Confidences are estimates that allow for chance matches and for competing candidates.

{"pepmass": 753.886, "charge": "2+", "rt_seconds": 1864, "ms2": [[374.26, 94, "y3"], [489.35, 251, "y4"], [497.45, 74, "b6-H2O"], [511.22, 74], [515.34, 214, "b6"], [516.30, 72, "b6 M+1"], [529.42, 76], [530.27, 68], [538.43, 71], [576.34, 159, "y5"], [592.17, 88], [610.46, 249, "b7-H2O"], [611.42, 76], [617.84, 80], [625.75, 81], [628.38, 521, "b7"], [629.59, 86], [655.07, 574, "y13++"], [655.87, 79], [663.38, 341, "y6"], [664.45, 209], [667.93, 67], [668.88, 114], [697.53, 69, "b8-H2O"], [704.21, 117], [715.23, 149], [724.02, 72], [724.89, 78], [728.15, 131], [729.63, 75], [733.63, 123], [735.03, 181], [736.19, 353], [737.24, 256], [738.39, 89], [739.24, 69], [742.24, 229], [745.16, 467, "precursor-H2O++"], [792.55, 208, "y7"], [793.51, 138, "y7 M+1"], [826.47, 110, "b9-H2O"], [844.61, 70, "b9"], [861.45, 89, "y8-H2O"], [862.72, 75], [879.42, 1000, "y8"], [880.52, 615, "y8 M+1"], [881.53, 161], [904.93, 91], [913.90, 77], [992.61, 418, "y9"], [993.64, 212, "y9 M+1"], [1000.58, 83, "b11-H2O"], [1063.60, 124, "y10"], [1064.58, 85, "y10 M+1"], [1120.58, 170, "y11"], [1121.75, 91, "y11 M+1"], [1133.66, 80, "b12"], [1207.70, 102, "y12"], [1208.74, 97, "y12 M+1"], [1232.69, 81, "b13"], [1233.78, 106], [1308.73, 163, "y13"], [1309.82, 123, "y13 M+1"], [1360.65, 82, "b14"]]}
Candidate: VVTSGAISESSDVQK
Estimated probability: 0.99
Modifications: none | Cleavages seen: 13 of 14 | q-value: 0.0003 | Precursor neutral mass: 1505.757 Da

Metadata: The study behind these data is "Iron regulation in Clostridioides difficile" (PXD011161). Sampled organism(s): Clostridioides difficile 050-P50-2011. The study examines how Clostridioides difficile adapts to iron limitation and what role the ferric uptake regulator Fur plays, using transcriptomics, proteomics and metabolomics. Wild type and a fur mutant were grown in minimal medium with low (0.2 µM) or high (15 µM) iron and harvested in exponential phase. Cells lysed by sonication in urea/thiourea/CHAPS buffer, acetone precipitation, SDS-PAGE with lanes cut into 10 slices, in-gel trypsin digestion; nanoLC (self-packed C18, 80 min acetic acid/acetonitrile gradient) on an Orbitrap Elite. Sample conditions: material: cells (cytoplasmic proteome); genotype: wild type; treatment: low iron; dose: 0.2 µM iron; time: exponential growth phase; medium: Clostridium difficile minimal medium (CDMM). Protein digestion was performed with trypsin. Spectra were acquired by CID fragmentation; the instrument was LTQ Orbitrap Elite. Fragments were measured at unit resolution, so match them within 0.5 m/z.